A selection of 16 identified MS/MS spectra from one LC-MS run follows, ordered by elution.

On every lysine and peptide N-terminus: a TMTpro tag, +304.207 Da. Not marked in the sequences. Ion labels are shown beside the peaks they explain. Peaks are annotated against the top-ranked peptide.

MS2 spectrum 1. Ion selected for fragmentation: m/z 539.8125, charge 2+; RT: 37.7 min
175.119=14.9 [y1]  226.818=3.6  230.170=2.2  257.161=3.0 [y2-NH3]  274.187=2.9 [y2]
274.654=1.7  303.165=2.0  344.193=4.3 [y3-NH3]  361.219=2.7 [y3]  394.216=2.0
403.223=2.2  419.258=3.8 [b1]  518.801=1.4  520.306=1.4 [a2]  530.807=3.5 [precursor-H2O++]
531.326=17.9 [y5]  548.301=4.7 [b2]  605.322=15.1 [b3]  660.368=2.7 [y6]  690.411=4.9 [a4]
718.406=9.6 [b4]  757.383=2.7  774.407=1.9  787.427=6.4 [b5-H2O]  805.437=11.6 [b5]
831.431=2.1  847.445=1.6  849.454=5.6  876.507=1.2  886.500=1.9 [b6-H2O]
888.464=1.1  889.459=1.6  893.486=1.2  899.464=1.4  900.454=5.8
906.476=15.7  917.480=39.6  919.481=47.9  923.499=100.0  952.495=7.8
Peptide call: NEGISVR
Probability: 99%
Close rivals: none found
Observed mass: 1077.610 Da

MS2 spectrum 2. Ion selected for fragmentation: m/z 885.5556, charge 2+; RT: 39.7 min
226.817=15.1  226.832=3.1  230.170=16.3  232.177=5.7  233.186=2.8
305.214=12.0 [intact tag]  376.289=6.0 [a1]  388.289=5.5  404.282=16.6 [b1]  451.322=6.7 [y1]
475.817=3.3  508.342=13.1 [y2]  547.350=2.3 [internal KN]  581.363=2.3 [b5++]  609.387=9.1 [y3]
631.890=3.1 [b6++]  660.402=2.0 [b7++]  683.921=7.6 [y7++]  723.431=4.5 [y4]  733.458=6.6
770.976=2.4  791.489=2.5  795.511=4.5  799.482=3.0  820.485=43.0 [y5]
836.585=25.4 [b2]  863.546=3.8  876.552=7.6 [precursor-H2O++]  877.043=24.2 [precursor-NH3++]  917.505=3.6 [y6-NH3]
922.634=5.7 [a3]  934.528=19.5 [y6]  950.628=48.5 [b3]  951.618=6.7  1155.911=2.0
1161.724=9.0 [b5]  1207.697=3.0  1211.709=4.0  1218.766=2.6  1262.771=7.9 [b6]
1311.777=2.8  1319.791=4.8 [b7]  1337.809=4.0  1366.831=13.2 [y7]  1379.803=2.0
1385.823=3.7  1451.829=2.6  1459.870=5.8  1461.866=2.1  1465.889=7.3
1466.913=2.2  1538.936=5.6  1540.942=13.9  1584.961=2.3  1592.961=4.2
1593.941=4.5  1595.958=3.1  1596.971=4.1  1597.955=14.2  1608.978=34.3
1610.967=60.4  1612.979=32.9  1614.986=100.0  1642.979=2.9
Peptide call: VKNPNTGK
Probability: 99%
Close rivals: none found
Observed mass: 1769.097 Da

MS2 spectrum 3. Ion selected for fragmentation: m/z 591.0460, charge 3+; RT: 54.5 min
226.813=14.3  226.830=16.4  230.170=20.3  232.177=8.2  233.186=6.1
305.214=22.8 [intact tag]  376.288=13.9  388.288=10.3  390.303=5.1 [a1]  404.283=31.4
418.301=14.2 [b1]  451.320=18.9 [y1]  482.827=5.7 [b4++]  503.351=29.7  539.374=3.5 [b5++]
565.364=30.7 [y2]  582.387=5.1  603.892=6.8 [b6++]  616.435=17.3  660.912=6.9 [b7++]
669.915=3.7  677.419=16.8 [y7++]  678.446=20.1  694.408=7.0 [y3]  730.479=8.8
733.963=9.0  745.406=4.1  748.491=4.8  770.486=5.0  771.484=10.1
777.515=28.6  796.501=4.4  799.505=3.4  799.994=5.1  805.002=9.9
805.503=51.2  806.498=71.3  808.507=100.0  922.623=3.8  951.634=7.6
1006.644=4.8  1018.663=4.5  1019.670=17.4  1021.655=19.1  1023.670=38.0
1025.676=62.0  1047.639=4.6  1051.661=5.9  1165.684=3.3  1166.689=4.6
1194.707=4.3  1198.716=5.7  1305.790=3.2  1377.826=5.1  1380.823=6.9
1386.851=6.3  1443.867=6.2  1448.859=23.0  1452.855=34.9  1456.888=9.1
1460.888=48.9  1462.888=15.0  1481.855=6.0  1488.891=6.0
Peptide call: LGGKLENK
Probability: 90%
Close rivals: none found
Observed mass: 1770.116 Da

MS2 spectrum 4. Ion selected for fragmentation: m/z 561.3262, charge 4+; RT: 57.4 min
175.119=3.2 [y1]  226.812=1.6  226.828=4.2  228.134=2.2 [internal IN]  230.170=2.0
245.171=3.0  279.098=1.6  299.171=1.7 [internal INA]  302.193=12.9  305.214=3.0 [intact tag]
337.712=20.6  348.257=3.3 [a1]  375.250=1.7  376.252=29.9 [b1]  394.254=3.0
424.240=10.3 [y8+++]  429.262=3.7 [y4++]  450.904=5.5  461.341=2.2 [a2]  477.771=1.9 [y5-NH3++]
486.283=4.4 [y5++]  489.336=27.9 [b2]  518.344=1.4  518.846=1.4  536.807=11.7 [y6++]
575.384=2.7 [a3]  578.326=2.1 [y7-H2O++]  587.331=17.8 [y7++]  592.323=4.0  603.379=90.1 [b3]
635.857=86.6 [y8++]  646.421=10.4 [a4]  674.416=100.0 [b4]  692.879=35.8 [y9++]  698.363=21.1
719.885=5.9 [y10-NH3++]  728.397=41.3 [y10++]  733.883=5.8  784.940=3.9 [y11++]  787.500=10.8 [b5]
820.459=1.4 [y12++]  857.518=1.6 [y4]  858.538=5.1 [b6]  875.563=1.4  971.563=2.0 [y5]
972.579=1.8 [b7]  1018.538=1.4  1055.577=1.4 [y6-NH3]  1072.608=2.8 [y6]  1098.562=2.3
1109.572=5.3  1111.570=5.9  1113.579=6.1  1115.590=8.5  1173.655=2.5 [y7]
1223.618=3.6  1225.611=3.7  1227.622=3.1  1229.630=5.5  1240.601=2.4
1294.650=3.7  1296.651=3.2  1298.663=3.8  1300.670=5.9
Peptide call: AINALANPTTNSYKR
Probability: 99%
Close rivals: none found
Observed mass: 2241.276 Da

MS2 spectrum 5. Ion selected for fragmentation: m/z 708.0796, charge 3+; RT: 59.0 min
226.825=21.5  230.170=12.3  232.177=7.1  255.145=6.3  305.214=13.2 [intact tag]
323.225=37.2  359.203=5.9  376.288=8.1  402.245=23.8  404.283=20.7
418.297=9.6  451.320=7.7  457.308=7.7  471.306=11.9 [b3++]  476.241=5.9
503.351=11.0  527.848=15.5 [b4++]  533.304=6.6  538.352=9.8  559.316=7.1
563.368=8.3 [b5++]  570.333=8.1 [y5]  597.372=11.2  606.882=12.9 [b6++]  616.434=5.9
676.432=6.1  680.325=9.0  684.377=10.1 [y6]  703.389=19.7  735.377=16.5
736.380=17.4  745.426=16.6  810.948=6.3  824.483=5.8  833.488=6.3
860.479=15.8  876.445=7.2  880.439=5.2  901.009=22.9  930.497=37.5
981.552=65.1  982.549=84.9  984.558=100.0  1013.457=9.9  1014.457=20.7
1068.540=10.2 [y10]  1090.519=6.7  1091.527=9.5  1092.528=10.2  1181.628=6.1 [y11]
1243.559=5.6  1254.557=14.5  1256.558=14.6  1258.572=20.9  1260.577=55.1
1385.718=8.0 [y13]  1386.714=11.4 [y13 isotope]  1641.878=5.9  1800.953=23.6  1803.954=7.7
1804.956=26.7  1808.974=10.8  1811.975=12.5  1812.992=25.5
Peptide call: KGFLASPENPQGIR
Probability: 90%
Close rivals: none found
Observed mass: 2121.217 Da
Further peaks fit a co-eluting peptide: MEDAFDVQR [z=2] - y3 402.25, b3 680.33, y6 735.38, b6 1013.46

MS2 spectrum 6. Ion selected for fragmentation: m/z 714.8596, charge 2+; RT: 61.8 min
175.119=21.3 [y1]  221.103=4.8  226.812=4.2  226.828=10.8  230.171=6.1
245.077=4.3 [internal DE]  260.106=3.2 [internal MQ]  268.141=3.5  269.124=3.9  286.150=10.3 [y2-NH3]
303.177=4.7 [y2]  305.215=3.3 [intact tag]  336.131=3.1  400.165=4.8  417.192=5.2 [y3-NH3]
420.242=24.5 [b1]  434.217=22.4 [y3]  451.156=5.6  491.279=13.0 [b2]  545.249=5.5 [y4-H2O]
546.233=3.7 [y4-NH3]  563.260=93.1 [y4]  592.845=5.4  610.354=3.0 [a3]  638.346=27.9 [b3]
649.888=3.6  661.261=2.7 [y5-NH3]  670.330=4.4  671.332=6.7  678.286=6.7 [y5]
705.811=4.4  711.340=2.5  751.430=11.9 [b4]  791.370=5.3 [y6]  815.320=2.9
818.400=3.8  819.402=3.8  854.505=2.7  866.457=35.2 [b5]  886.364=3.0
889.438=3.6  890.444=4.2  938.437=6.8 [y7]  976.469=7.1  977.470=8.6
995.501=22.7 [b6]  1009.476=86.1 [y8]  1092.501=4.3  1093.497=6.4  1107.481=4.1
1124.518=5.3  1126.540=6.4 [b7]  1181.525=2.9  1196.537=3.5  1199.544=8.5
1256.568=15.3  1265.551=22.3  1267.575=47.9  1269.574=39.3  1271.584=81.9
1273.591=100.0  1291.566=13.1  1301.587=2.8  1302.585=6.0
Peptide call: DAFIDEMQR
Probability: 99%
Close rivals: none found
Observed mass: 1427.705 Da

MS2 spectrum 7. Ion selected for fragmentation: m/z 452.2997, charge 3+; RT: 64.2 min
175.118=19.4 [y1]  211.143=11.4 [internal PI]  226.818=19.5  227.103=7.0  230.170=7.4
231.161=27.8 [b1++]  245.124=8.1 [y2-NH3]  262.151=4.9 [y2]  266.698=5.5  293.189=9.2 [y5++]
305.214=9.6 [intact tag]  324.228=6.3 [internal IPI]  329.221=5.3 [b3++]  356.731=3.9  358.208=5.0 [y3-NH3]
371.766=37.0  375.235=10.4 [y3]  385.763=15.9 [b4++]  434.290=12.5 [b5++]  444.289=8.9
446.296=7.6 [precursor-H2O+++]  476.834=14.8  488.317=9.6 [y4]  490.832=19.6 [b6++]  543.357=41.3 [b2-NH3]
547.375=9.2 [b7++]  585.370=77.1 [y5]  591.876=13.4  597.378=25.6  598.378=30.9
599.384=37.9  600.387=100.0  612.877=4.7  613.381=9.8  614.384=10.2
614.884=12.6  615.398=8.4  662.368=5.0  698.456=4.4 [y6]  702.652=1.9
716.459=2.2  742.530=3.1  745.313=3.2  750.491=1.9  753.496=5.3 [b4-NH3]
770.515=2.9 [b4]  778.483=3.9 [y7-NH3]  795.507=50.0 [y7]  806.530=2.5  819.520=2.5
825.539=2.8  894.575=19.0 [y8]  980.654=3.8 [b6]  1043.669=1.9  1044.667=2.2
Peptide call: RVPIPIISR
Probability: 99%
Close rivals: none found
Observed mass: 1353.877 Da

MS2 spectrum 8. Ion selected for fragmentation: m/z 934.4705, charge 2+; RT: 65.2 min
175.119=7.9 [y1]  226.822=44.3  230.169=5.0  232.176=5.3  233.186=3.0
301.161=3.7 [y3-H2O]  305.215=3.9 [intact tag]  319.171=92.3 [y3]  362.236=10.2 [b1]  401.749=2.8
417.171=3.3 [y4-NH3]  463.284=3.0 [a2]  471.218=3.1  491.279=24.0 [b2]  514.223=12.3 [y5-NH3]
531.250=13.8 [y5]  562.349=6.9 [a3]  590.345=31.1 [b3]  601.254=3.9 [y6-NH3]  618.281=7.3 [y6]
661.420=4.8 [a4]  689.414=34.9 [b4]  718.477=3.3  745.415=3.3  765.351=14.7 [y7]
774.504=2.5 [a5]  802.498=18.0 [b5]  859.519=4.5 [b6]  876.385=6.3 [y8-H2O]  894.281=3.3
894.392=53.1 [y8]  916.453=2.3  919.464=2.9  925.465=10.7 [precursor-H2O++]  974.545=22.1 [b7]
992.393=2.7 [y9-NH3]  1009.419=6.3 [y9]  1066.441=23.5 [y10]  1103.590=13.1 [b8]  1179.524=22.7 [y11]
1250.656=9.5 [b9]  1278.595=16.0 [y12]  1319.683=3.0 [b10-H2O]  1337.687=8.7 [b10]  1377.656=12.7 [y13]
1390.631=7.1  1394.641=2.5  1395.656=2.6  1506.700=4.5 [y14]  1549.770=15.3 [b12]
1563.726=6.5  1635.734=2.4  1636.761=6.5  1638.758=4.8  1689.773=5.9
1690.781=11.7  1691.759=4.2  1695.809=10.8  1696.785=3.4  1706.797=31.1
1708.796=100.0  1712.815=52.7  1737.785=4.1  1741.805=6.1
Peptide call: GEVVLGDEFSPDGSR
Probability: 99%
Close rivals: none found
Observed mass: 1866.926 Da

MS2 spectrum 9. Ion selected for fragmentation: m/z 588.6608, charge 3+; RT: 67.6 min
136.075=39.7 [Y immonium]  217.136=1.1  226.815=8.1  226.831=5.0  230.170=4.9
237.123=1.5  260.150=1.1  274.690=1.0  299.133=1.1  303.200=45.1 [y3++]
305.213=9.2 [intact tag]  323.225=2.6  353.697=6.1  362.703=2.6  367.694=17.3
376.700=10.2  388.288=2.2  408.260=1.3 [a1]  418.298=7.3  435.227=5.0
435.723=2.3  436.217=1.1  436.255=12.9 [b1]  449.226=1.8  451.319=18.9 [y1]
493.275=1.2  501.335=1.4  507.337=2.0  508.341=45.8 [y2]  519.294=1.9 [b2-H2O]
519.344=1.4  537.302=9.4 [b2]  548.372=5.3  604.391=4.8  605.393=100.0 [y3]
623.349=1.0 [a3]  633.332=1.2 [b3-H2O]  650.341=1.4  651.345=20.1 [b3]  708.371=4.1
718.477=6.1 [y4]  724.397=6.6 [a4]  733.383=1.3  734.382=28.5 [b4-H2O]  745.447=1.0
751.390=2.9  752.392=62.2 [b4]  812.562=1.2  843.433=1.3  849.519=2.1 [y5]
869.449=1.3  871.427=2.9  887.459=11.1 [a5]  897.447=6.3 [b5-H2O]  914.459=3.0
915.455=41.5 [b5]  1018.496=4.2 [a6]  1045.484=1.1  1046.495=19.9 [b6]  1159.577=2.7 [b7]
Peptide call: MTNTYMLPGK
Probability: 99%
Close rivals: none found
Observed mass: 1762.961 Da

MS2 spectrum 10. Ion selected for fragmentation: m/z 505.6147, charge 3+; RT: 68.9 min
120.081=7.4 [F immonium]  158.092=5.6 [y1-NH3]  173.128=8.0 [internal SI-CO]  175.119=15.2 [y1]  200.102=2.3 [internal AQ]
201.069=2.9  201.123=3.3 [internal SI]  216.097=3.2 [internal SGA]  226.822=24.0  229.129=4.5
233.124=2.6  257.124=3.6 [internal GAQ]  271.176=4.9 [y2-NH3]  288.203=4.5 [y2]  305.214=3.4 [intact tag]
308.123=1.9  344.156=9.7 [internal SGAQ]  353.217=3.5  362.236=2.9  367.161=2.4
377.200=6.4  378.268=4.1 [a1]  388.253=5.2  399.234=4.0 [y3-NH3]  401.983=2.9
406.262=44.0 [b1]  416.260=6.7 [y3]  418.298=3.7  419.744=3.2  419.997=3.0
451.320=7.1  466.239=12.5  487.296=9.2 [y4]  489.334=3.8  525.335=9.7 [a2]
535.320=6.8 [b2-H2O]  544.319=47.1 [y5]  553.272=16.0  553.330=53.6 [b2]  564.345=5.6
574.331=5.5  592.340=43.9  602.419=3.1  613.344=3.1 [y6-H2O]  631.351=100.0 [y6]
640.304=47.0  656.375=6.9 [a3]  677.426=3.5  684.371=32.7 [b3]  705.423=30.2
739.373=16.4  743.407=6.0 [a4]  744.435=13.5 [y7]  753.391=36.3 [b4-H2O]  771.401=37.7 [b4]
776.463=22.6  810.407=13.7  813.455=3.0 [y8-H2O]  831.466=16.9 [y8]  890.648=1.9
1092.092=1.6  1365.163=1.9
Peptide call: TFMSISGAQIR
Probability: 99%
Close rivals: none found
Observed mass: 1513.822 Da

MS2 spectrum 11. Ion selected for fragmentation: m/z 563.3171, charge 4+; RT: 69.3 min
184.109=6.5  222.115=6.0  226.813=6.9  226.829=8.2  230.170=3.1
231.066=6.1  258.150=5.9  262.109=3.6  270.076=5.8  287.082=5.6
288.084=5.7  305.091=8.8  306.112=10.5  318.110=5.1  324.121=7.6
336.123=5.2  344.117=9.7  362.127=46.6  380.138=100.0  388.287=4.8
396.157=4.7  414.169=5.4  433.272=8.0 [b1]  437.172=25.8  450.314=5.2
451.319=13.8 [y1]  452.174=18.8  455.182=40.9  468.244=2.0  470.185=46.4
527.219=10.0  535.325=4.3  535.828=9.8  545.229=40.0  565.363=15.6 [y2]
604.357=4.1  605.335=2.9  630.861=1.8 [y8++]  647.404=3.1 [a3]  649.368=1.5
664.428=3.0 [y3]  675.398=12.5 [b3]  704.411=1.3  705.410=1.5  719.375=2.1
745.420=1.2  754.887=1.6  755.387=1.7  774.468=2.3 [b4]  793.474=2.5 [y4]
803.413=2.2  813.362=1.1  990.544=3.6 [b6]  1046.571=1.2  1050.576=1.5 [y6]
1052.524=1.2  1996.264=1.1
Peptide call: QEIVTDPLEQEVNK
Probability: 90%
Close rivals: none found
Observed mass: 2249.239 Da

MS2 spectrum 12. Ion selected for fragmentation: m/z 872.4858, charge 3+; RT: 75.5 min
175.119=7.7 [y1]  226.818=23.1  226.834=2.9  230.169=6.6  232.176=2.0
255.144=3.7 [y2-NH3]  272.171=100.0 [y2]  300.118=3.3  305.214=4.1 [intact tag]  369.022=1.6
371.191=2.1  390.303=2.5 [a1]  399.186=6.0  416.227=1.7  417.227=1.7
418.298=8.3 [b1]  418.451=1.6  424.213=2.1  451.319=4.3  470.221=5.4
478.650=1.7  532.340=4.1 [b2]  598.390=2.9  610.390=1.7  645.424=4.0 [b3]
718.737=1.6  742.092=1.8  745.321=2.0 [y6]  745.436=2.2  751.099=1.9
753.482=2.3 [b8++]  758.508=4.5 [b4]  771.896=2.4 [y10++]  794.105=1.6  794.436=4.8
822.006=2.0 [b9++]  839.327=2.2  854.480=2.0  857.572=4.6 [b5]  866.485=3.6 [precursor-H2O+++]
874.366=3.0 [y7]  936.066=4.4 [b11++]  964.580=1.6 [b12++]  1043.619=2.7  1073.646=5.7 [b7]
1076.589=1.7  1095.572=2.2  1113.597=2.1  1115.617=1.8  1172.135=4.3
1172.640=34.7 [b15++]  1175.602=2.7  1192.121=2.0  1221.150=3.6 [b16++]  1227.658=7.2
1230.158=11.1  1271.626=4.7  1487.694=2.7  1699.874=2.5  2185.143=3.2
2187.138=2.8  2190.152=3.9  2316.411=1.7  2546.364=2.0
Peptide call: LNLLVTDKHVEGWDDPR
Probability: 99%
Close rivals: none found
Observed mass: 2614.436 Da

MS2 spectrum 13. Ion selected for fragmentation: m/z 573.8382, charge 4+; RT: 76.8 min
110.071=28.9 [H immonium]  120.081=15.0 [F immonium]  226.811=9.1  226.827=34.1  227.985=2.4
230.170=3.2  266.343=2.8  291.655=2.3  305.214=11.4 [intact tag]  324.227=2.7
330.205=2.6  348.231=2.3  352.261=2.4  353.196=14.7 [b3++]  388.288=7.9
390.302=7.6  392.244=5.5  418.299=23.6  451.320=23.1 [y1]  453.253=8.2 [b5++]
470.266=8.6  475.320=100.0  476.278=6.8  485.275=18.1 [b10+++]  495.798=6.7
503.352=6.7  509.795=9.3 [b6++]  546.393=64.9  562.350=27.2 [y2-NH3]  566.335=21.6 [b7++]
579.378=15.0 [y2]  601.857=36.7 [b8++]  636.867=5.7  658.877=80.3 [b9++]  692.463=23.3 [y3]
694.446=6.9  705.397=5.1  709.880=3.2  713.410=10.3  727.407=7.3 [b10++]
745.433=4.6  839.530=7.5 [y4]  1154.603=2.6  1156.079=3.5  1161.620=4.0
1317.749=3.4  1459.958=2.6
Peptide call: REDISLLANHFLQK
Probability: 99%
Close rivals: none found
Observed mass: 2291.324 Da

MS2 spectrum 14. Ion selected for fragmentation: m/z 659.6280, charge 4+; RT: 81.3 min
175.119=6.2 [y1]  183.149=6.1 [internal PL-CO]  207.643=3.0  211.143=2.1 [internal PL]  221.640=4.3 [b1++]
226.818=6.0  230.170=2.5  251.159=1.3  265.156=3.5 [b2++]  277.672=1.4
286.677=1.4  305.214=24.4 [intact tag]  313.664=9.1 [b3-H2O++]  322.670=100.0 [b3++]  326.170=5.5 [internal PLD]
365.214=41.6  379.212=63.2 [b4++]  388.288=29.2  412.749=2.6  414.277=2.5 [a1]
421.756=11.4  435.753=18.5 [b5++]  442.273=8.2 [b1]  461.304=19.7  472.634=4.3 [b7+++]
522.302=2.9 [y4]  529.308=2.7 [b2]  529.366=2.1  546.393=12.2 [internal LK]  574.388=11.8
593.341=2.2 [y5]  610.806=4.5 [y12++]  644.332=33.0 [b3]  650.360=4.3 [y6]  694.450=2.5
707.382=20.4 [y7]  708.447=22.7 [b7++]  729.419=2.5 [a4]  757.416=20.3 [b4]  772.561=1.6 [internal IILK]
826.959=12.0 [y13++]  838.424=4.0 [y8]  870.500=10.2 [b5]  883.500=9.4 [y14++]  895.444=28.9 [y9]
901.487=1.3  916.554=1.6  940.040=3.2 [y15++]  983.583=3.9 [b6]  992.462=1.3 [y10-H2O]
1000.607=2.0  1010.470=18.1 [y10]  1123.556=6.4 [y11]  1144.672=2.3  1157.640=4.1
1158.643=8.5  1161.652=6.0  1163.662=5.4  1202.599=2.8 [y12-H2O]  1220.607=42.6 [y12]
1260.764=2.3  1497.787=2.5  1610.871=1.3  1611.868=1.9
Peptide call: HSDIILKPLDGMGGASIFR
Probability: 99%
Close rivals: none found
Observed mass: 2634.483 Da

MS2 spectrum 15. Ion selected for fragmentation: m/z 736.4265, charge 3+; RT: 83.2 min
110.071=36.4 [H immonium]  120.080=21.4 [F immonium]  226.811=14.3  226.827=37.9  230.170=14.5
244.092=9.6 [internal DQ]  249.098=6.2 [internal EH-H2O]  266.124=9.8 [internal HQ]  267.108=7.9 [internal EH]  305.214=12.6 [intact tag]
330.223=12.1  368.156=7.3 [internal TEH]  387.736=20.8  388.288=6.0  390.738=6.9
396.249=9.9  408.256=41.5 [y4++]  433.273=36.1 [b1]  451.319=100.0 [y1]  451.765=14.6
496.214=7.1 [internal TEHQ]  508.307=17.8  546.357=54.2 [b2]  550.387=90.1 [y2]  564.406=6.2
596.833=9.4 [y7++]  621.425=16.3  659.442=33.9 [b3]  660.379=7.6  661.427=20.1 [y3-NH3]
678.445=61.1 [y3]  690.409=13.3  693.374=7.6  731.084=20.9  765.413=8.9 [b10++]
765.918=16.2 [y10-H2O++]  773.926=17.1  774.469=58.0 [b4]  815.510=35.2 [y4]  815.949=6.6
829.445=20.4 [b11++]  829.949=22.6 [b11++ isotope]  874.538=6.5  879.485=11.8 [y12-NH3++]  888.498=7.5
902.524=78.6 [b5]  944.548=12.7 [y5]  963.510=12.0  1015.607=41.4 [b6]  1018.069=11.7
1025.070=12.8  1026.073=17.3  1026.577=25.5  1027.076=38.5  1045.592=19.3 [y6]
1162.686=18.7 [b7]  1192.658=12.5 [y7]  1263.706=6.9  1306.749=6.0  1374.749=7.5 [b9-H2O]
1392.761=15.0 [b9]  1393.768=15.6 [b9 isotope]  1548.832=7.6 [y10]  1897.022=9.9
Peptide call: QLLDQLFTEHQVK
Probability: 99%
Close rivals: none found
Observed mass: 2206.258 Da

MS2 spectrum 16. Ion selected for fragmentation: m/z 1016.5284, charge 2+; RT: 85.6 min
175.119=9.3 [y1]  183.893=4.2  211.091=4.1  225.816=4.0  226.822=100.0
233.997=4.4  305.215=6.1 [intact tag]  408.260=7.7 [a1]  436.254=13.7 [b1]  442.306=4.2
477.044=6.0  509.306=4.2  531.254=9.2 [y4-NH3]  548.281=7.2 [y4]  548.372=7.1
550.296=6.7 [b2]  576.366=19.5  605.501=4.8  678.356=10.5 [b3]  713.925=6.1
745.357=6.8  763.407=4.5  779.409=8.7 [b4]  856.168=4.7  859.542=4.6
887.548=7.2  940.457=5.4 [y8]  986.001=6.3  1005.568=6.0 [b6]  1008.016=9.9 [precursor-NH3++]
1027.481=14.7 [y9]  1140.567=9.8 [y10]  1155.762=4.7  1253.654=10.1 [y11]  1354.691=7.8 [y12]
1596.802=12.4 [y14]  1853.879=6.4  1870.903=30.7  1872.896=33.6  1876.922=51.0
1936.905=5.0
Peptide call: MNQTLLSSFGTPFER
Probability: 99%
Close rivals: none found
Observed mass: 2031.042 Da

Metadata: The protease here was trypsin. Instrument: Orbitrap Fusion Lumos.